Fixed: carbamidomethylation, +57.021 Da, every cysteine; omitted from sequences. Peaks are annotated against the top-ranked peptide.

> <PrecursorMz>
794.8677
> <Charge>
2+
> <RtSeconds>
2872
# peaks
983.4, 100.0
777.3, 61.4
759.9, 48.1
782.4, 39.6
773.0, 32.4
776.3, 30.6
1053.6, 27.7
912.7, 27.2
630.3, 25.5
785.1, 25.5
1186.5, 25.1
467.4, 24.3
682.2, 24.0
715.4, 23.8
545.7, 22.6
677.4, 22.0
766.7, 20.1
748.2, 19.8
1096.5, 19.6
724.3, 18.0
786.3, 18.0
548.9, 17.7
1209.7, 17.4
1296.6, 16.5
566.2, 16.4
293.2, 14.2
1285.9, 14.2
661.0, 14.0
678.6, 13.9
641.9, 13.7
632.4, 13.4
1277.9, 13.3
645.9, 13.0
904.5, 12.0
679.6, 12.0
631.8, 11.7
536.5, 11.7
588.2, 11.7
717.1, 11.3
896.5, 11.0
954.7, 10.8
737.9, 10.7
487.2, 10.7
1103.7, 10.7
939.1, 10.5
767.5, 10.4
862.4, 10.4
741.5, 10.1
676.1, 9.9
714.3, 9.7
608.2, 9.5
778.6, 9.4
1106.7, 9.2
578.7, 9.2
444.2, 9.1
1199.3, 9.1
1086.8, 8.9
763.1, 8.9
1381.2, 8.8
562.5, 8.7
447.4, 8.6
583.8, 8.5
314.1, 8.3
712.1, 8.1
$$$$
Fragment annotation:
983.4  y7
782.4  y5
467.4  y3
1096.5  y8
548.9  y8(2+)
1209.7  y9
1296.6  y10
293.2  b2
896.5  y6
ID: YESILSNWEYER [confident]
Molecular formula: C72H101N17O24; Theoretical neutral mass: 1587.7205 Da; Mass error: +0.2 ppm; Matched intensity: 23%; Cleavages seen: 7 of 11; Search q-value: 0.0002

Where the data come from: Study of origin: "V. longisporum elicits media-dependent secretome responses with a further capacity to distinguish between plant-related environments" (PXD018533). Organism: Verticillium longisporum. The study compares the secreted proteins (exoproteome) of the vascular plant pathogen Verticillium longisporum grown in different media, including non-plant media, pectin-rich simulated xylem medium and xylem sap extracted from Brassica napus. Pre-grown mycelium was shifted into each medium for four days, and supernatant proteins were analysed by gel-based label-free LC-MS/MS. Digest: trypsin. The fragmentation method was CID, and the measurements were made on LTQ Orbitrap Velos. Fragments were measured at unit resolution, so match them within 0.5 m/z.